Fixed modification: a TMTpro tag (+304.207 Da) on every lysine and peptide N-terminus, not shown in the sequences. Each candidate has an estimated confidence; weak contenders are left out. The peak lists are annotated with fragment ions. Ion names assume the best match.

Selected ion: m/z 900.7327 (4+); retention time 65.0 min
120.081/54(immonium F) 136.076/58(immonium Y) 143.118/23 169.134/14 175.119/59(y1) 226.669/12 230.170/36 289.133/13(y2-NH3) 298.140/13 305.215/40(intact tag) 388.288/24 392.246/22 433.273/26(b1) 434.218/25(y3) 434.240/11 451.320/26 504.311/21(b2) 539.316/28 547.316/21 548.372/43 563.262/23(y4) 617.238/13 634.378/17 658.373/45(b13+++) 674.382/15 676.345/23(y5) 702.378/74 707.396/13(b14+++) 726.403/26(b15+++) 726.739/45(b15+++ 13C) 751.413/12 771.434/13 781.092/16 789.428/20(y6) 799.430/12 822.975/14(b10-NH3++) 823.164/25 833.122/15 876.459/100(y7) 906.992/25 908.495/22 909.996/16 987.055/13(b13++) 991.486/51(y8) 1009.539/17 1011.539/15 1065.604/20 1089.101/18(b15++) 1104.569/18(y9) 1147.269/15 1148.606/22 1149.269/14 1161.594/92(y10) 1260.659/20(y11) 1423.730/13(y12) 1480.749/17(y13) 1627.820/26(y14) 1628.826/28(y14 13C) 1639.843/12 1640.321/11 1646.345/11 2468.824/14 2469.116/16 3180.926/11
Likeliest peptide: QAPASRNEKAPVDFGYVGIDSILEQMR
Est. probability: 99%
Alternatives: nothing close
PTMs: only the fixed ones | Calculated monoisotopic mass: 3598.9063 Da | Precursor error: -1.3 ppm | Intensity explained: 55% | Bonds covered: 15 of 26 | Protein: Septin-9 (SEPTIN9, Q9UHD8) | Protein positions: 263-289 | Precursor neutral mass: 3598.902 Da | Order taken from the database: P3-D13, Q25-M26

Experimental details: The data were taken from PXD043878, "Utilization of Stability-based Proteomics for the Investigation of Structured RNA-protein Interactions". Sample species: Homo sapiens. Experimental condition: strain: LNCaP; material: nuclear lysate. The digesting enzyme was trypsin. Spectra were acquired by HCD fragmentation; the instrument was Orbitrap Exploris 480.